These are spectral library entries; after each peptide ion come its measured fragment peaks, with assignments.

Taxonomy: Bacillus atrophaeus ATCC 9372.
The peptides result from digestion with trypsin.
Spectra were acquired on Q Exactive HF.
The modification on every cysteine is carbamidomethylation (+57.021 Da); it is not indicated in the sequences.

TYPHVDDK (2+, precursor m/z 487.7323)
69.555 : 380; 70.066 : 670 <immonium P>; 84.045 : 386; 84.081 : 1237 <immonium K-NH3>; 86.097 : 1427; 110.071 : 706 <immonium H>; 126.250 : 403; 129.102 : 3247 <y1-H2O>;
134.375 : 341; 136.076 : 483 <immonium Y>; 147.112 : 968 <y1>; 166.060 : 405; 173.127 : 517; 199.181 : 727; 235.119 : 1465; 237.124 : 3967 <a2>;
240.139 : 397; 262.139 : 1227 <y2>; 297.907 : 554; 299.902 : 1676; 355.675 : 1469 <y6²⁺>; 373.883 : 1027; 375.885 : 6001; 391.891 : 1215;
393.890 : 10000; 402.638 : 493; 411.897 : 825; 421.915 : 454; 430.257 : 498; 430.761 : 528; 449.212 : 658 <PHVD internal>; 469.873 : 2891;
476.233 : 692 <y4>; 613.295 : 572 <y5>; 618.325 : 460; 630.354 : 849; 710.343 : 1654 <y6>
P(correct): 99%

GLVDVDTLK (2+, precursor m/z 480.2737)
69.919 : 713; 70.066 : 8804; 72.081 : 9102 <immonium V>; 74.060 : 1437 <immonium T>; 84.045 : 1232; 84.081 : 3655 <immonium K-NH3>; 86.097 : 10000 <immonium L/I>; 102.055 : 1209;
110.071 : 3491; 120.080 : 3464; 129.102 : 6631 <y1-H2O>; 130.085 : 1462 <y1-NH3>; 136.075 : 2382; 143.117 : 4727 <a2>; 143.197 : 600; 147.112 : 1716 <y1>;
155.081 : 1708; 171.112 : 1902 <b2>; 175.118 : 1704; 177.101 : 1760; 199.179 : 1066; 226.154 : 1022; 232.139 : 2808; 244.164 : 5093;
324.143 : 1143; 342.155 : 1720; 377.732 : 1914; 378.836 : 767; 391.232 : 810; 434.200 : 1033; 455.239 : 1235; 476.260 : 1108;
511.300 : 928; 525.612 : 638; 533.265 : 983; 575.337 : 1177 <y5>; 634.315 : 781; 657.311 : 927; 690.363 : 2101 <y6>; 763.354 : 709;
773.927 : 709; 789.431 : 1175 <y7>; 860.391 : 912; 861.403 : 1242
P(correct): 99%